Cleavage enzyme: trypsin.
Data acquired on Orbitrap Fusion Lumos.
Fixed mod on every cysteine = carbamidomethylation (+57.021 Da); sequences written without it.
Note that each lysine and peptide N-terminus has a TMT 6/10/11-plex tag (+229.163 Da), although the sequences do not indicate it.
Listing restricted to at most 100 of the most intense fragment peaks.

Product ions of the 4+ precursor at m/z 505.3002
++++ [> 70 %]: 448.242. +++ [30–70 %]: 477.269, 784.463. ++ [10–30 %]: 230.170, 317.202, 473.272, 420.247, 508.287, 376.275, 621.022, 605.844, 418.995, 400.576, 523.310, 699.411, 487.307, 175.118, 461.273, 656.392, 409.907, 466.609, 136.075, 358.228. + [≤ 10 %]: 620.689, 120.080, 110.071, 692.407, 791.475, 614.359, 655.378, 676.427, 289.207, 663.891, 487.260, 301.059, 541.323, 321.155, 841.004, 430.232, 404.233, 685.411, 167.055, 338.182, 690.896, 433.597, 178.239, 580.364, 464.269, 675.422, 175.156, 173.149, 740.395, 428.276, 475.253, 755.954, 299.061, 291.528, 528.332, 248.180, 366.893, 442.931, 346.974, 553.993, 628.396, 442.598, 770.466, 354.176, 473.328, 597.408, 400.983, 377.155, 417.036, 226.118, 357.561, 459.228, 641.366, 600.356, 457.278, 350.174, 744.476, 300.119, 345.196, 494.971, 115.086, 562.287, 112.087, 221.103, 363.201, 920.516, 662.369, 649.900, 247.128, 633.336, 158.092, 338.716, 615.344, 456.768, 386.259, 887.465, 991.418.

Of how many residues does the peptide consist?
13 amino acid residues.

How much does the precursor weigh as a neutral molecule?
Multiplying (m/z − 1.00728) by 4 gives a neutral mass of 2017.172 Da.

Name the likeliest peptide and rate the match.
EKRPEEVALGLYR
Posterior probability: 99%
Other contenders: none close

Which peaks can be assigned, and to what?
{"175.118": "y1", "338.182": "y2", "508.287": "y4", "692.407": "y6", "791.475": "y7", "920.516": "y8", "553.993": "y12(3+)", "291.528": "b3(3+)", "366.893": "b5(3+)", "614.359": "b6(2+)", "409.907": "b6(3+)", "663.891": "b7(2+)", "442.931": "b7(3+)", "699.411": "b8(2+)", "466.609": "b8(3+)", "755.954": "b9(2+)", "784.463": "b10(2+)", "523.310": "b10(3+)", "841.004": "b11(2+)", "158.092": "y1-NH3", "321.155": "y2-NH3", "428.276": "b3-NH3(2+)", "541.323": "b5-NH3(2+)", "605.844": "b6-NH3(2+)", "655.378": "b7-NH3(2+)", "690.896": "b8-NH3(2+)", "112.087": "imm R-NH3", "136.075": "imm Y", "230.170": "tag ion"}

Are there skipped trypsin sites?
1; cleavage was missed after K2.